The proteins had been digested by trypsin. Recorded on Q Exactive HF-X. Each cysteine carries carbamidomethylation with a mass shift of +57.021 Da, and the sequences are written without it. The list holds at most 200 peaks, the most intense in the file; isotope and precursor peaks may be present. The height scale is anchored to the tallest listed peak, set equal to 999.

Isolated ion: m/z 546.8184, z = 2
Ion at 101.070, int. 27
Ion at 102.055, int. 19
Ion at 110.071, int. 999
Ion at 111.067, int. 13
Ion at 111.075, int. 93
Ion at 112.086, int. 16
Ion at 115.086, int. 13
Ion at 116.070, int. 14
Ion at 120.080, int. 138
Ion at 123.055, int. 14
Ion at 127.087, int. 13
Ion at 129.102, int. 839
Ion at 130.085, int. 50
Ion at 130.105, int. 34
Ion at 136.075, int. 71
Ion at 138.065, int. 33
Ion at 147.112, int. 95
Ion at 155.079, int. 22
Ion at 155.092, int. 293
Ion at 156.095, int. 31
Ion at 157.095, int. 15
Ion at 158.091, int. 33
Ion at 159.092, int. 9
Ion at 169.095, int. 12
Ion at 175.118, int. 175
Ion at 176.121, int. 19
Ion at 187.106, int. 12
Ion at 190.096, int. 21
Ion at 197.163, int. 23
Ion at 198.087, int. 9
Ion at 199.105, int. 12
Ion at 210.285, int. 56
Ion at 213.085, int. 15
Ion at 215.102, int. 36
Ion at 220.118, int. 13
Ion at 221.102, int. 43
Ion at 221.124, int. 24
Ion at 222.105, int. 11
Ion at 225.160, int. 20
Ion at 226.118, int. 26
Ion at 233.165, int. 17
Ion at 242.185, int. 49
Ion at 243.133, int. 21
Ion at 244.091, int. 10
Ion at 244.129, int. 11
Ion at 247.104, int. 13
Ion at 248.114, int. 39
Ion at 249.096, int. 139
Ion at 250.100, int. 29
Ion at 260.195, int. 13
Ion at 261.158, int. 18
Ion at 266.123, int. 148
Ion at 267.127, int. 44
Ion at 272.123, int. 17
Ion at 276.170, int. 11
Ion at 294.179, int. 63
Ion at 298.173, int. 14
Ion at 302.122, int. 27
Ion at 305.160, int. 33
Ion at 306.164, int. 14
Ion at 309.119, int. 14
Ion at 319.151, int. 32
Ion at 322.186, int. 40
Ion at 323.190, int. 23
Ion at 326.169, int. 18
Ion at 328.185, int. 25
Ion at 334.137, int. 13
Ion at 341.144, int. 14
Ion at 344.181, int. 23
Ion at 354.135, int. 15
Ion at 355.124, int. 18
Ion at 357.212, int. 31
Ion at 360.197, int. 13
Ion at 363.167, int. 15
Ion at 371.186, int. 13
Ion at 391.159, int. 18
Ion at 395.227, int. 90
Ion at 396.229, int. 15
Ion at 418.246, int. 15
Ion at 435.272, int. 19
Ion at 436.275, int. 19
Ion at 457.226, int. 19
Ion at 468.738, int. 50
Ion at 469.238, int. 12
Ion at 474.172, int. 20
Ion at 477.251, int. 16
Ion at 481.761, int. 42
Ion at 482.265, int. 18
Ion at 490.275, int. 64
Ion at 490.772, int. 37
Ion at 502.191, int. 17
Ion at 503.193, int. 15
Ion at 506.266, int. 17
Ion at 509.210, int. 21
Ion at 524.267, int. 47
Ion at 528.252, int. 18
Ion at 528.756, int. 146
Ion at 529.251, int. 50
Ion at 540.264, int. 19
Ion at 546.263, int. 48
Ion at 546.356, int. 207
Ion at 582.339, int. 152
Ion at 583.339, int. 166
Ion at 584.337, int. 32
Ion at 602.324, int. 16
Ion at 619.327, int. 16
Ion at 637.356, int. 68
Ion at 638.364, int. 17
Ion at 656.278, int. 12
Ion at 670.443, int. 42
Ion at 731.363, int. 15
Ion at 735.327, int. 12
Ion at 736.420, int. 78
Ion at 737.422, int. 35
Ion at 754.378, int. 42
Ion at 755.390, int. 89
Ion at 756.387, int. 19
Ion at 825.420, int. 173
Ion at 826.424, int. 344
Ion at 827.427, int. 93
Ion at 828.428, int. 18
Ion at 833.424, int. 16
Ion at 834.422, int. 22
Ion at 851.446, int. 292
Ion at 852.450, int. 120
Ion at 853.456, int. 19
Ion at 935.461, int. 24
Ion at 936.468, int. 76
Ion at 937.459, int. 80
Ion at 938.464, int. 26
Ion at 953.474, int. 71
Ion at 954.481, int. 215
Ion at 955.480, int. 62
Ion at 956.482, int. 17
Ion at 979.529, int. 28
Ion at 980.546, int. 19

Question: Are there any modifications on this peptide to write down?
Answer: None.

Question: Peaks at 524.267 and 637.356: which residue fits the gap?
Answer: For a gap of 113.089, the match is leucine or isoleucine (L/I), with residue mass 113.084.

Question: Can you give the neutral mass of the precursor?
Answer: 1091.622 Da. Working: subtract the proton mass 1.00728 from the m/z, then multiply by 2.

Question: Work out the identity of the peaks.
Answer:
* 147.112 = y1
* 294.179 = y2
* 395.227 = y3
* 524.267 = y4
* 637.356 = y5
* 736.420 = y6
* 851.446 = y7
* 490.275 = y8++
* 242.185 = b2
* 357.212 = b3
* 129.102 = y1-H2O
* 130.085 = y1-NH3
* 276.170 = y2-H2O
* 360.197 = y6-NH3++
* 834.422 = y7-NH3
* 481.761 = y8-NH3++
* 225.160 = b2-NH3
* 102.055 = immonium E
* 120.080 = immonium F
* 130.105 = y1-H2O M+1
* 396.229 = y3 M+1
* 482.265 = y8-NH3++ M+1
* 638.364 = y5 M+1
* 737.422 = y6 M+1
* 852.450 = y7 M+1
* 853.456 = y7 M+2

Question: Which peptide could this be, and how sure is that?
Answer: LKDVLETFK
Confidence: 99%

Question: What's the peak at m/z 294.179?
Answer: At m/z 294.179: y2, corresponding to the last 2 residues (FK), charge 1+.

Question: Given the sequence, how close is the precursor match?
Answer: Taking 546.8186 as the calculated m/z, the error equals -0.4 ppm.

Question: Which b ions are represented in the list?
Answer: b2 and b3.

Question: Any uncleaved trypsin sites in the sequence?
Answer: Count: 1. Location: after K2.